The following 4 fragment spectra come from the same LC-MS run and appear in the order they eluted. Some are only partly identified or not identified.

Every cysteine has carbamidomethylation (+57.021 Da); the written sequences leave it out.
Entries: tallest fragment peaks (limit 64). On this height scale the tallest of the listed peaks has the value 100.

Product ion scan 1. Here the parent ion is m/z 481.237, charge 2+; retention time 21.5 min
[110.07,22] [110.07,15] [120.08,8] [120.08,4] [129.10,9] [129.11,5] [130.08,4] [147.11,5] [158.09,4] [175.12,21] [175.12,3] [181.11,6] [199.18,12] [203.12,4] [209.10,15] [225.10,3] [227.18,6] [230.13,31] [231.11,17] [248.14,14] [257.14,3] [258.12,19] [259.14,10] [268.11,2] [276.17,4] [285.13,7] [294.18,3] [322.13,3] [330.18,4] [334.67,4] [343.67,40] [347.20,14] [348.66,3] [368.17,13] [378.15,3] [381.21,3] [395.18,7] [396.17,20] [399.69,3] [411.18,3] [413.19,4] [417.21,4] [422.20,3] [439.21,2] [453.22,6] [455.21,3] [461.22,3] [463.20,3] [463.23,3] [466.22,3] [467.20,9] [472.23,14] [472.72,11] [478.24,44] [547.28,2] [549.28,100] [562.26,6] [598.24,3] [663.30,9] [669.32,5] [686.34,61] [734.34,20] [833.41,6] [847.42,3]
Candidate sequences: {"QFHAMATR": "99%"}
Intensity explained: 71%; Bonds covered: 7 of 7; Precursor neutral mass: 960.459 Da
Fragment matches: 110.07: imm(H), 120.08: imm(F), 158.09: y1-NH3, 175.12: y1, 181.11: internal-HA-CO, 209.10: internal-HA, 231.11: y4-NH3 2+, 248.14: a2, 257.14: internal-FH-CO, 258.12: b2-H2O, 259.14: y2-NH3, 276.17: y2, 285.13: internal-FH, 330.18: y3-NH3, 334.67: y6-H2O 2+, 343.67: y6 2+, 347.20: y3, 395.18: b3-H2O, 396.17: b3-NH3, 411.18: internal-HAMA, 413.19: b3, 417.21: y7 2+, 461.22: y4-NH3, 466.22: b4-H2O, 467.20: b4-NH3, 472.23: precursor-H2O 2+, 472.72: precursor-NH3 2+, 478.24: y4, 549.28: y5, 598.24: b5-NH3, 669.32: y6-NH3, 686.34: y6, 833.41: y7

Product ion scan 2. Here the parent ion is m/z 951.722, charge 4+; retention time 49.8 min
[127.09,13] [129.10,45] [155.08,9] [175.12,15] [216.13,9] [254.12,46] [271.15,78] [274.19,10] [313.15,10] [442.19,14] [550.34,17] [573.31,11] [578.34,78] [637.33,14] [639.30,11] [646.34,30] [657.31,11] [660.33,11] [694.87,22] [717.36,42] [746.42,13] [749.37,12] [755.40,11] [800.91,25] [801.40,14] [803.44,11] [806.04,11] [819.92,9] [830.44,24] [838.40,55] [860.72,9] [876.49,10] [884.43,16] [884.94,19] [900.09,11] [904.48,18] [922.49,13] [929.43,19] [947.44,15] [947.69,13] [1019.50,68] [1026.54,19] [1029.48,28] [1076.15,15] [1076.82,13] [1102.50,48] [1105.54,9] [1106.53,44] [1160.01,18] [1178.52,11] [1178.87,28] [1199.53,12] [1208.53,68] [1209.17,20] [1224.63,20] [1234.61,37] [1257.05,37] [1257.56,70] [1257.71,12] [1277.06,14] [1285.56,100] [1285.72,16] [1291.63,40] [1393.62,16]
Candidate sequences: {"NRPPLPAGTN[Deamidated]SKGPPDFSSDEEREPTPVLGSGAAAAGR": "90%"}
Intensity explained: 46%; Bonds covered: 20 of 37; Precursor neutral mass: 3802.859 Da
Fragment matches: 175.12: y1, 254.12: b2-NH3, 271.15: b2, 442.19: internal-PAGTN[Deamidated], 550.34: a5, 573.31: y7, 578.34: b5, 637.33: b13-H2O 2+, 646.34: b13 2+, 657.31: y20 3+, 660.33: y8, 694.87: b14 2+, 717.36: y9, 746.42: b7, 755.40: y16 2+, 800.91: b16 2+, 803.44: b8, 806.04: y24 3+, 819.92: y17 2+, 830.44: y10, 838.40: y25 3+, 860.72: b24 3+, 884.43: y18 2+, 884.94: y18 2+ 13C, 900.09: y27 3+, 904.48: b9, 947.44: precursor-NH3 4+, 947.69: precursor-NH3 4+ 13C, 1019.50: b10, 1076.15: y33 3+

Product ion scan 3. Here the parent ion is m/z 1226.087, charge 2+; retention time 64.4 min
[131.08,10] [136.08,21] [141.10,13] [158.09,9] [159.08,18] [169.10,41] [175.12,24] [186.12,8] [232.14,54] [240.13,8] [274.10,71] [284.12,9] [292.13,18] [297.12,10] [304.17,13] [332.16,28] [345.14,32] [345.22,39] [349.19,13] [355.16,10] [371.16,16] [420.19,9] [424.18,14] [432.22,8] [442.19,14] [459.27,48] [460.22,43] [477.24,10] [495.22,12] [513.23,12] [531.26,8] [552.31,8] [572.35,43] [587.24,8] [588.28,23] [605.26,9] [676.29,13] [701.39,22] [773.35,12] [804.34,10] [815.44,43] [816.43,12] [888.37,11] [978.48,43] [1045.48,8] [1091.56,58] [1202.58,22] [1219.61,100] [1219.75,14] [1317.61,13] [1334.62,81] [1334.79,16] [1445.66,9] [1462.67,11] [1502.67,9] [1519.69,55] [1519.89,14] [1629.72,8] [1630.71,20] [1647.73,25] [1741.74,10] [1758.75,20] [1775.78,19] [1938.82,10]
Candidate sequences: {"SADAPAYQQ[Deamidated]GQNQLYNELNLGR": "55%", "SADAPAYQ[Deamidated]QGQNQLYNELNLGR": "10%", "SADAPAYQQGQN[Deamidated]QLYNELNLGR": "10%", "SADAPAYQQGQNQ[Deamidated]LYNELNLGR": "5%"}
Precursor neutral mass: 2450.159 Da
Fragment matches for the first candidate: 131.08: a2, 136.08: imm(Y), 158.09: y1-NH3, 159.08: b2, 175.12: y1, 232.14: y2, 240.13: internal-APA, 274.10: b3, 284.12: internal-DAP, 332.16: internal-PAY, 345.14: b4, 345.22: y3, 355.16: internal-ADAP, 424.18: b5-H2O, 442.19: b5, 459.27: y4, 460.22: internal-PAYQ, 495.22: b6-H2O, 513.23: b6, 572.35: y5, 676.29: b7, 701.39: y6, 815.44: y7

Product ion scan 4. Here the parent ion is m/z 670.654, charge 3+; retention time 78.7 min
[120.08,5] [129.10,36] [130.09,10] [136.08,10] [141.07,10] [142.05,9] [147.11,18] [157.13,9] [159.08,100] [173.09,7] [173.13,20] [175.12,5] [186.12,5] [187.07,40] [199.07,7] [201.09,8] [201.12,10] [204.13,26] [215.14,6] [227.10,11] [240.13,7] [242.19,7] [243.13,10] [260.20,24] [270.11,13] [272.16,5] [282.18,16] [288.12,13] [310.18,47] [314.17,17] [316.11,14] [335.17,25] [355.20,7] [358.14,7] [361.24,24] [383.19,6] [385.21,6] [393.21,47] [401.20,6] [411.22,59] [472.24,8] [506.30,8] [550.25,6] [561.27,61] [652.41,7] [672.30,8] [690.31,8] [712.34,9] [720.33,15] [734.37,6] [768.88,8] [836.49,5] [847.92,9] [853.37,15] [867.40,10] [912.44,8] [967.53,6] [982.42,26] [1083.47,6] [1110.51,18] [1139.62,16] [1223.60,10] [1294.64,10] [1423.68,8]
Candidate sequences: {"N[Deamidated]AESAIEALKEYEPEMGK": "99%"}
Intensity explained: 59%; Bonds covered: 14 of 17; Precursor neutral mass: 2008.940 Da
Fragment matches: 129.10: y1-H2O, 130.09: y1-NH3, 136.08: imm(Y), 147.11: y1, 159.08: a2, 173.09: internal-AE-CO, 186.12: y2-H2O, 187.07: b2, 201.09: internal-AE, 204.13: y2, 215.14: internal-IE-CO, 227.10: internal-EP, 242.19: internal-LK, 243.13: internal-IE, 272.16: internal-SAI, 288.12: a3, 314.17: internal-AIE, 316.11: b3, 335.17: y3, 358.14: internal-PEM, 385.21: internal-AIEA, 401.20: internal-ESAI, 550.25: internal-KEYE, 561.27: y5, 672.30: y6-H2O, 690.31: y6, 712.34: y12 2+, 768.88: y13 2+, 847.92: y15 2+, 853.37: y7, 912.44: y16 2+, 982.42: y8, 1110.51: y9, 1223.60: y10, 1294.64: y11, 1423.68: y12

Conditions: Sample origin: Homo sapiens. Recorded for this sample: clinical group: histologically normal; time: adult; material: CD8+ T cells; extract: basic reversed-phase peptide fractionation; method: basic reversed-phase fractionation, LTQ Orbitrap Elite; fraction: 05. The protease here was trypsin. Fragmentation was carried out by HCD.